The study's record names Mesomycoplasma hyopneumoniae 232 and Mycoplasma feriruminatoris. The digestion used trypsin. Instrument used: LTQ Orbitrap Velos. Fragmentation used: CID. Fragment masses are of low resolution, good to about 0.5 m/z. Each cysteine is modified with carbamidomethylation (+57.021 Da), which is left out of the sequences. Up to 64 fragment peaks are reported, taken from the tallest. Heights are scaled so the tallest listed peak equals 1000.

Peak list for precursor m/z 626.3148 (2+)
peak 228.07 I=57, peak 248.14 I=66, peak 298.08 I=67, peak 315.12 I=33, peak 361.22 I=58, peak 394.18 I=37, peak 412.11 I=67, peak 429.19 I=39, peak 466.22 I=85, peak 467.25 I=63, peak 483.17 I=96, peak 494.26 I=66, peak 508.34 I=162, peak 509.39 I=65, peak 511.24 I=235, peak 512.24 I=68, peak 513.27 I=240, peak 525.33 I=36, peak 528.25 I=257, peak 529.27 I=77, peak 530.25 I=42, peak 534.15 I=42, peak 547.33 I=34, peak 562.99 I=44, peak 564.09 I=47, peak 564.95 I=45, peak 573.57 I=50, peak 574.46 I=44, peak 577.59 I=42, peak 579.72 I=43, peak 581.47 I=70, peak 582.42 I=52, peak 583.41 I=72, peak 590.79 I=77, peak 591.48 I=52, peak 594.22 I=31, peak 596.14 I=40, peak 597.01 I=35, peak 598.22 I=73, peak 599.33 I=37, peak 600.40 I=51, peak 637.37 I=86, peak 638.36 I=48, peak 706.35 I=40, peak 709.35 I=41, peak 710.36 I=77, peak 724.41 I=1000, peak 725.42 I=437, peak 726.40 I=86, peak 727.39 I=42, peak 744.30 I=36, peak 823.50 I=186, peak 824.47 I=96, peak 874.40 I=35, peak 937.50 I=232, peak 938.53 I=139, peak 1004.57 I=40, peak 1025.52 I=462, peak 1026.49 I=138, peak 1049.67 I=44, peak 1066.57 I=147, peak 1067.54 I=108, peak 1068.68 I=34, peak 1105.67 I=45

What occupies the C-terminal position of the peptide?
The residue is lysine (K).

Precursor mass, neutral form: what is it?
That works out to 1250.615 Da: (m/z − 1.00728) × 2.

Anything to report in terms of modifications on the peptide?
Nope.

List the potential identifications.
{"ANENVSEFLTK": "99%"}

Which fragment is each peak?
{"248.14": "y2", "298.08": "b3-NH3", "315.12": "b3", "361.22": "y3", "429.19": "b4", "508.34": "y4", "509.39": "y4 iso1", "511.24": "b5-NH3", "512.24": "b5-NH3 iso1", "528.25": "b5", "529.27": "b5 iso1", "590.79": "y10 2+", "598.22": "b6-NH3", "599.33": "b6-NH3 iso1", "637.37": "y5", "706.35": "y6-H2O", "724.41": "y6", "725.42": "y6 iso1", "744.30": "b7", "823.50": "y7", "824.47": "y7 iso1", "874.40": "b8-NH3", "937.50": "y8", "938.53": "y8 iso1", "1004.57": "b9", "1066.57": "y9", "1067.54": "y9 iso1", "1105.67": "b10"}

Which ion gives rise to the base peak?
m/z 724.41 is assigned as y6, that is, the last 6 residues (SEFLTK), charge 1+.

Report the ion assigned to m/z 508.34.
The m/z 508.34 peak is y4, meaning the last 4 residues (FLTK), charge 1+.